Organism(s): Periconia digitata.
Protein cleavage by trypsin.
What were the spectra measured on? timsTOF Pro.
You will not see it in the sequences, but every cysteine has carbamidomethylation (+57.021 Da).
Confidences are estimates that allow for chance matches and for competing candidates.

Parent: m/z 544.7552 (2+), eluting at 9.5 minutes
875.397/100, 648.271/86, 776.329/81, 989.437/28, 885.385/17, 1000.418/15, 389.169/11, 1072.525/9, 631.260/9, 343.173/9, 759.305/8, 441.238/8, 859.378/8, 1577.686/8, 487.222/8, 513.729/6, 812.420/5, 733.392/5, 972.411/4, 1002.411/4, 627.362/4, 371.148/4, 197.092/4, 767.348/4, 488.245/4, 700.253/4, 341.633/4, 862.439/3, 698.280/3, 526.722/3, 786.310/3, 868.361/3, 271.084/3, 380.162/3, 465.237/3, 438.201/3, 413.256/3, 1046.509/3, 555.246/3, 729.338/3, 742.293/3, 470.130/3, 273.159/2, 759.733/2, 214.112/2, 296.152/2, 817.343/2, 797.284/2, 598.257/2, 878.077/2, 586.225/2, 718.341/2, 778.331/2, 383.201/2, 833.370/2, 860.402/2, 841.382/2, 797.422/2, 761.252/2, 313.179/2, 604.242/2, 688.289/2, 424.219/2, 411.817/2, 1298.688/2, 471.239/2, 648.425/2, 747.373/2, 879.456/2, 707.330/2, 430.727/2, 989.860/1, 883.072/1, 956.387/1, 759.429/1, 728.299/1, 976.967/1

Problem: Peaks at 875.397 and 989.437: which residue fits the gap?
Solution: For a gap of 114.040, the match is asparagine (N), with residue mass 114.043.

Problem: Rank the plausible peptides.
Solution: VNVQCSEPR, 99%

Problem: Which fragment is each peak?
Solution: 488.245 y4+ | 648.271 y5+ | 776.329 y6+ | 875.397 y7+ | 438.201 y7++ | 989.437 y8+ | 441.238 b4+ | 817.343 b7+ | 383.201 y3-H2O+ | 759.305 y6-NH3+ | 972.411 y8-NH3+ | 197.092 b2-NH3+ | 424.219 b4-NH3+

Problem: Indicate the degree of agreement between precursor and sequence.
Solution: That is an error of -11.2 ppm, since the calculated m/z is 544.7613.

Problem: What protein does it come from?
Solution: lysine--tRNA ligase (PDIGIT_LOCUS15508, A0A9W4XSU1), residues 438 to 446.

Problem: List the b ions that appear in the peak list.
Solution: b4 and b7.

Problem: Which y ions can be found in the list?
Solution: y4, y5, y6, y7 and y8.